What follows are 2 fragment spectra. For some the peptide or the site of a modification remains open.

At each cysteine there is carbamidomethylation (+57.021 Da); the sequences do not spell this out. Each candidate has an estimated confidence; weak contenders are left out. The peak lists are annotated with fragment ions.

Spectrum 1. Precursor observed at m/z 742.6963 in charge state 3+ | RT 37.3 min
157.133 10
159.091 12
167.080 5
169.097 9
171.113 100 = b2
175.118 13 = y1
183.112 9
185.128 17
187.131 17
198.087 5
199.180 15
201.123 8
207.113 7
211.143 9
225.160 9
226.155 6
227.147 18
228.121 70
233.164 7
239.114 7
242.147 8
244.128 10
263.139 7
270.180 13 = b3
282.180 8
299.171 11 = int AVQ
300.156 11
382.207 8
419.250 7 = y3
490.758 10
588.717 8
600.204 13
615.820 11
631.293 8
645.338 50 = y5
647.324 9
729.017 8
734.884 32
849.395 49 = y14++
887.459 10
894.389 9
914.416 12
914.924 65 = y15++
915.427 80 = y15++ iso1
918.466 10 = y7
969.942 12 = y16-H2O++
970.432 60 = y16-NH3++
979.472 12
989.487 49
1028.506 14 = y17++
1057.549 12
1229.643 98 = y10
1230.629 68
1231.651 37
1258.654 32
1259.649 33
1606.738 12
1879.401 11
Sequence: VAVQMN(deam)DTHPTLCIPELMR, moderate, 75%

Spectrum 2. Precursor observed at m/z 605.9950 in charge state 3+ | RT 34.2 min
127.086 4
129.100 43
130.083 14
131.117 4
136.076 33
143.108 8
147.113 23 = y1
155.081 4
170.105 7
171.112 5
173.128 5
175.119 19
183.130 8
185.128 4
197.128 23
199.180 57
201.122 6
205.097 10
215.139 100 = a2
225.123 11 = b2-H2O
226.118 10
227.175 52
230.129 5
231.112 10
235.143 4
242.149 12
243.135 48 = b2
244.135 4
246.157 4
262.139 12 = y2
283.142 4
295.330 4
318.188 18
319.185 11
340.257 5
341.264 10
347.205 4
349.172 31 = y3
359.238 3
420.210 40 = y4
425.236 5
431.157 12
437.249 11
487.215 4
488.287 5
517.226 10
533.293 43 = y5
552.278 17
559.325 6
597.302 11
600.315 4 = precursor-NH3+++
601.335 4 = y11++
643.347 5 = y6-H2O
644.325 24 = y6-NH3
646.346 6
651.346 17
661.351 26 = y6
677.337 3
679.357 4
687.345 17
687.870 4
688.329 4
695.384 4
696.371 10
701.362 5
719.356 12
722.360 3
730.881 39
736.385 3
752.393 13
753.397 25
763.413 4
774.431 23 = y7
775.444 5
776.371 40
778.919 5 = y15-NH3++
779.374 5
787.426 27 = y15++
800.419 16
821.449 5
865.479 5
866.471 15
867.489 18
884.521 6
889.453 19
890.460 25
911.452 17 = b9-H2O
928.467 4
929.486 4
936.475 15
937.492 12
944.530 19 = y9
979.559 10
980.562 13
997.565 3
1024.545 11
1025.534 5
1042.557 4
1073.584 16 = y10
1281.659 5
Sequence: ELVSGEKEGLLQLASDK, moderate, 75%

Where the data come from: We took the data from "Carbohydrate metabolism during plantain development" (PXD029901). Sample source (organism): Musa AAB Group. Lyophilized fruit pulp; phenol extraction with ammonium acetate precipitation; 20 µg protein trypsin digested, C18 spin column cleanup; Ultimate 3000 UPLC with Q Exactive Orbitrap; label-free quantification in Progenesis with Mascot search. Sample details: material: fruit pulp; extract: phenol extraction, ammonium acetate precipitation, tryptic digest. Proteins were proteolysed with trypsin. These spectra were measured on Q Exactive.